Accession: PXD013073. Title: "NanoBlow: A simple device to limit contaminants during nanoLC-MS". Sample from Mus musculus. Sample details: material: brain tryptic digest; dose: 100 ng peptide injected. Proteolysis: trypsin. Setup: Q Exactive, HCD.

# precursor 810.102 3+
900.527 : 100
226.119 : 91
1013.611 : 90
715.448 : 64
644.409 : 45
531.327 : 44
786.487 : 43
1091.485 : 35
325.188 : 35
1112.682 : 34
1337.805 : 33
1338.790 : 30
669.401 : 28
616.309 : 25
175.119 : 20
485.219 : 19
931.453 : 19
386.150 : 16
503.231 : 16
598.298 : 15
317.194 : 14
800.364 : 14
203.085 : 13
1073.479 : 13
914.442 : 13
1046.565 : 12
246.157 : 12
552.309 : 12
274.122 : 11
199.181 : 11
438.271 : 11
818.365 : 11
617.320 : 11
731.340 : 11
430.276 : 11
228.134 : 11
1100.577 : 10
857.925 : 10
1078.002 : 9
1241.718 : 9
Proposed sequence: MAATQIDSLC[Carbamidomethyl]PQVINAALTLAAR (99%)
Monoisotopic mass: 2427.2614 Da; Matched intensity: 89%; Backbone bonds with an ion: 19 of 22; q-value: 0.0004; Neutral mass: 2427.284 Da; Order not fixed by the main ion series: M1-A2, T4-Q5, P11-Q12
Assignments: 175.119 -> y1, 246.157 -> y2, 317.194 -> y3, 430.276 -> y4, 531.327 -> y5, 644.409 -> y6, 715.448 -> y7, 786.487 -> y8, 900.527 -> y9, 1013.611 -> y10, 1112.682 -> y11, 1337.805 -> y13, 669.401 -> y13++, 203.085 -> b2, 274.122 -> b3, 503.231 -> b5, 616.309 -> b6, 731.340 -> b7, 818.365 -> b8, 931.453 -> b9, 1091.485 -> b10, 485.219 -> b5-H2O, 598.298 -> b6-H2O, 800.364 -> b8-H2O, 914.442 -> b9-NH3, 1073.479 -> b10-H2O, 226.119 -> internal-PQ, 228.134 -> internal-QV, 325.188 -> internal-PQV, 386.150 -> internal-C[Carbamidomethyl]PQ, 438.271 -> internal-PQVI